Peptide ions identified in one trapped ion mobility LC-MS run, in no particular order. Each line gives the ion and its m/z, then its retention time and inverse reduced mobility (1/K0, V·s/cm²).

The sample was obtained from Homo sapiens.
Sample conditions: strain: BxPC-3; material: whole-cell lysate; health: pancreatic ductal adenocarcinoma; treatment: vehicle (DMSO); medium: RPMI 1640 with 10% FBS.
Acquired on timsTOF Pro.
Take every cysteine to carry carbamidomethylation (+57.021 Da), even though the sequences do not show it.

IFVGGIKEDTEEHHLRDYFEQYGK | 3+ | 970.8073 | 35.3 min | 1.078
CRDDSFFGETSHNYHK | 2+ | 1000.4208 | 18.5 min | 1.123
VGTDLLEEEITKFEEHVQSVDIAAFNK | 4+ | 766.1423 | 57.6 min | 0.986
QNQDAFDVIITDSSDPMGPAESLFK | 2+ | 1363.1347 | 57.4 min | 1.349
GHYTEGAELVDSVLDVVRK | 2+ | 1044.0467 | 44.6 min | 1.291
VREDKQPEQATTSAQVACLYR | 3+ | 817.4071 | 23.6 min | 0.926
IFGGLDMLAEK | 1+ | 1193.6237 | 43.1 min | 1.289
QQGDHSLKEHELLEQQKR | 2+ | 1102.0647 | 14.6 min | 1.168
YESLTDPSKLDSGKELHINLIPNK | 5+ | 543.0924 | 36.9 min | 0.903
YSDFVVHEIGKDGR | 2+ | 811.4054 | 25.0 min | 1.088
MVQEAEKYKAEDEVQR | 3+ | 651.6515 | 18.0 min | 0.907
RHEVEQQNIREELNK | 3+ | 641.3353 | 15.7 min | 0.861
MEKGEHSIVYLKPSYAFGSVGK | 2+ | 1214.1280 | 30.8 min | 1.283
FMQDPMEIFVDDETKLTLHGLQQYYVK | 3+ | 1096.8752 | 57.4 min | 1.144
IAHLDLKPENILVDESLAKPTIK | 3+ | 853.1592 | 39.4 min | 1.081
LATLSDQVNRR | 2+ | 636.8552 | 18.7 min | 0.968
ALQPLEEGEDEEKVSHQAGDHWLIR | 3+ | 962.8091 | 33.3 min | 1.167
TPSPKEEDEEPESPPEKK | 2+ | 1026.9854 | 14.5 min | 1.129
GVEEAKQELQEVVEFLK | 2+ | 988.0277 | 51.5 min | 1.214
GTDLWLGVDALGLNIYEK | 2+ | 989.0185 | 57.5 min | 1.185
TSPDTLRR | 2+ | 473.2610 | 11.4 min | 0.818
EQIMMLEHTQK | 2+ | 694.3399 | 23.8 min | 1.017
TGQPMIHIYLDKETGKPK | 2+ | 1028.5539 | 24.7 min | 1.245
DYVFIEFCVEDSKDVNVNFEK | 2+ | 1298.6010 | 58.1 min | 1.398
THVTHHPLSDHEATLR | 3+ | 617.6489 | 12.5 min | 0.869
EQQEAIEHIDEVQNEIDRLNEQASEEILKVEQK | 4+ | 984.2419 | 50.0 min | 1.130
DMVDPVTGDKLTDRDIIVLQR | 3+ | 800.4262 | 40.4 min | 0.959
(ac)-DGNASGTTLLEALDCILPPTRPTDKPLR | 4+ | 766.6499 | 54.4 min | 0.962
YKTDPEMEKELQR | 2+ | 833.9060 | 19.5 min | 1.052
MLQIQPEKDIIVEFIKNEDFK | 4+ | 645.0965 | 50.6 min | 0.919
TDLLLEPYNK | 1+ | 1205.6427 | 34.5 min | 1.254
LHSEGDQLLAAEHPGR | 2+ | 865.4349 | 21.6 min | 1.107
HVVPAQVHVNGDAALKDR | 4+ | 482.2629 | 19.9 min | 0.843
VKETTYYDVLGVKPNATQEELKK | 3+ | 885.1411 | 29.1 min | 1.023
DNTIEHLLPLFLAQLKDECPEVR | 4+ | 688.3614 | 58.0 min | 0.939
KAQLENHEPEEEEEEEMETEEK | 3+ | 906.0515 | 22.1 min | 0.953
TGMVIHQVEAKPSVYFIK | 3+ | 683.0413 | 32.9 min | 0.951
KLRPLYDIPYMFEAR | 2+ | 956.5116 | 42.1 min | 1.153